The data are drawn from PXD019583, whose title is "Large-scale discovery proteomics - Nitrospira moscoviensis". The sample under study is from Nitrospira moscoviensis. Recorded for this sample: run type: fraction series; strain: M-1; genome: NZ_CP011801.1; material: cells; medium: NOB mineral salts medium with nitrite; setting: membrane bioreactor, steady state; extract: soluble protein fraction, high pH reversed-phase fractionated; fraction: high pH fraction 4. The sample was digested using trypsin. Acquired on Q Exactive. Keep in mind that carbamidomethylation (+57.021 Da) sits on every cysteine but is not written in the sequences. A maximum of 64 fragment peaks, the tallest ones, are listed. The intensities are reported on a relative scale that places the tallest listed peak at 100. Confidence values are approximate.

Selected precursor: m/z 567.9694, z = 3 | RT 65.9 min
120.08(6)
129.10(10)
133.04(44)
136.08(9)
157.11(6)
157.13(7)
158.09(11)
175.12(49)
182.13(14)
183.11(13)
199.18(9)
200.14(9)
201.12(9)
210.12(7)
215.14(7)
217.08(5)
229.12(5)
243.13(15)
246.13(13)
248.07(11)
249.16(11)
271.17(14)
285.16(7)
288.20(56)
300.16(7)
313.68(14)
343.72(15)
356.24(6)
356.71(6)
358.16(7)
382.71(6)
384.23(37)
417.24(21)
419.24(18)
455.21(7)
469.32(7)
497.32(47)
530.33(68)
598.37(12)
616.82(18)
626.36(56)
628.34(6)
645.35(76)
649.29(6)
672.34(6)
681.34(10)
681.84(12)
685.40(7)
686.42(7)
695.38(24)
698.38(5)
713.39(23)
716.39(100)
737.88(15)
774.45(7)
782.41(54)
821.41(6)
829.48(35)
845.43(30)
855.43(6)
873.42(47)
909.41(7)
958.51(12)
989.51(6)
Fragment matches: 175.12 (y1), 288.20 (y2), 417.24 (y3), 530.33 (y4), 645.35 (y5), 716.39 (y6), 829.48 (y7), 989.51 (y8), 285.16 (b2), 384.23 (b3), 497.32 (b4), 249.16 (b4(2+)), 626.36 (b5), 313.68 (b5(2+)), 713.39 (b6), 873.42 (b7), 157.11 (y1-18), 158.09 (y1-17), 271.17 (y2-17), 698.38 (y6-18), 695.38 (b6-18), 356.24 (a3), 469.32 (a4), 598.37 (a5), 685.40 (a6), 845.43 (a7), 201.12 (int(DL-28)), 215.14 (int(LE-28)), 217.08 (int(ES)), 229.12 (int(DL)), 243.13 (int(LE)), 248.07 (int(SC)), 300.16 (int(LAD)), 358.16 (int(DLE)), 133.04 (imm. C(cam))
Shortlist:
- RQVLESCLADLELR - confident
Mods: only the fixed ones | Error: -0.9 ppm | Backbone bonds with an ion: 12 of 13 | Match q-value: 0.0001 | Order not shown by the fragments: R1-Q2